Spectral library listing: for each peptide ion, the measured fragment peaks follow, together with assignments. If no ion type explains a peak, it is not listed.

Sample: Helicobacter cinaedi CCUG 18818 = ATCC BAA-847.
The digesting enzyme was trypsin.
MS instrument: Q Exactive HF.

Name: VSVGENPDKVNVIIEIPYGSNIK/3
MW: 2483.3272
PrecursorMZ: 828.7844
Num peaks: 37
129.102 7 y1-H2O
136.076 15 immonium Y
159.113 5 a2
187.108 6 b2
199.180 5 internal II-CO
214.118 6 internal VN
215.139 5 internal IE-CO
227.175 5 internal II
228.134 4 internal NI
243.134 10 internal IE
268.165 6 b3-H2O
341.182 5 y6++
356.217 5 internal IIE
389.708 11 y7++
461.270 5 y4
518.293 14 y5
519.219 7 internal PYGSN
554.291 4 internal PDKVN
561.777 4 b11-NH3++
570.288 16 b11++
586.281 7 b6
619.822 14 b12++
632.302 14 internal PYGSNI
653.362 14 internal PDKVNV
676.361 4 b13++
681.353 10 y6
760.395 5 y7-H2O
761.386 7 y7-NH3
778.408 100 y7
891.494 16 y8
926.455 4 b9
1020.535 38 y9
1025.529 7 b10
1133.619 19 y10
1139.568 15 b11
1238.636 13 b12
1351.721 6 b13
Assignment confidence: 0.99

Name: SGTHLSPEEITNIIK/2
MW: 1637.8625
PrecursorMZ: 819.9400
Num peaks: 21
110.072 63 immonium H
129.102 100 y1-H2O
130.086 24 y1-NH3
147.113 63 y1
260.197 30 y2
355.172 36 a4
383.167 59 b4
468.260 42 a5
487.324 14 y4
496.253 60 b5
555.292 15 a6
567.772 19 b11-H2O++
583.278 46 b6
697.401 20 y12++
938.415 41 b9
1051.508 20 b10
1056.602 64 y9
1134.554 21 b11-H2O
1143.636 82 y10
1256.691 32 y11
1266.591 22 b12
Assignment confidence: 0.99

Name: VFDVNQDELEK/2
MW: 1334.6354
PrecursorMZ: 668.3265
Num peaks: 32
120.081 100 immonium F
129.102 41 y1-H2O
130.086 11 y1-NH3
147.113 21 y1
187.108 18 internal DV-CO
215.103 5 internal DV
219.149 84 a2
235.108 5 internal FD-CO
243.109 9 internal NQ
247.145 24 b2
258.145 8 y2-H2O
263.102 15 internal FD
276.157 7 y2
329.146 4 internal DVN
358.134 6 internal NQD
362.171 46 b3
389.237 15 y3
457.204 4 internal DVNQ
487.175 11 internal NQDE
500.276 5 y4-H2O
518.284 13 y4
633.309 18 y5
743.356 5 y6-H2O
744.342 8 y6-NH3
761.362 11 y6
858.380 9 y7-NH3
875.411 49 y7
974.477 29 y8
1071.499 5 y9-H2O
1072.487 9 y9-NH3
1089.505 61 y9
1236.574 15 y10
Assignment confidence: 0.99

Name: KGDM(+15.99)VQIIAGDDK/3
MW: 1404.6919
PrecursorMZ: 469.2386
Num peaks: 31
101.071 13 immonium Q
129.066 12 internal AG
129.102 67 y1-H2O
130.086 27 y1-NH3
147.113 39 y1
157.133 10 internal IA-CO
185.128 7 internal IA
189.087 10 y3++
228.134 13 internal VQ
244.092 11 internal AGD
244.130 7 y2-H2O
262.140 56 y2
301.151 7 b3
359.118 12 internal AGDD
377.167 10 y3
384.187 18 b4-CH4SO
434.188 43 y4
448.185 27 b4
483.254 9 b5-CH4SO
505.225 100 y5
519.262 17 a5
547.255 41 b5
611.315 14 b6-CH4SO
618.309 51 y6
658.290 9 b6-NH3
675.313 45 b6
724.402 13 b7-CH4SO
731.394 19 y7
760.406 10 a7
771.372 7 b7-NH3
788.398 30 b7
Assignment confidence: 0.99

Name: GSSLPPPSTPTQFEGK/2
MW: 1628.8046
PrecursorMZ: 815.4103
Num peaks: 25
101.071 4 immonium Q
120.081 13 immonium F
129.102 12 y1-H2O
147.113 7 y1
167.118 5 internal PP-CO
195.113 8 internal PP
204.135 13 y2
214.082 30 b3-H2O
232.094 8 b3
282.144 7 internal PPS
315.168 5 y3-H2O
327.167 13 b4-H2O
333.178 4 y3
480.246 7 y4
546.272 16 y10++
585.794 5 y11-H2O++
594.798 100 y11++
643.326 71 y12++
806.403 40 y7
907.448 10 y8
994.485 13 y9
1091.539 52 y10
1170.589 4 y11-H2O
1188.592 47 y11
1285.643 68 y12
Assignment confidence: 0.99